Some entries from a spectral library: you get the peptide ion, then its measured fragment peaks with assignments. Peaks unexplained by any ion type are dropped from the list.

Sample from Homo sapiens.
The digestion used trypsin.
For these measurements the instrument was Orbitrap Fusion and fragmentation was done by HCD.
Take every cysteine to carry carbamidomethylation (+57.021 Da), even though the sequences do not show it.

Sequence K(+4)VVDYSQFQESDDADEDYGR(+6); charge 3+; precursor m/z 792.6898
120.081	82	imm F
136.075	22	imm Y
181.139	20	y1
216.098	19	internal SQ
238.160	15	y2
276.134	19	internal QF
331.264	23	b3
401.223	74	y3
516.250	34	y4
609.353	47	b5
645.292	54	y5
694.266	22	y12-H2O(2+)
760.320	83	y6
824.442	100	b7
831.353	79	y7
946.384	81	y8
971.513	48	b8
1061.403	79	y9
1099.558	17	b9
1148.445	94	y10
1259.473	21	y11-H2O
1277.488	78	y11
Chance of being right: 99%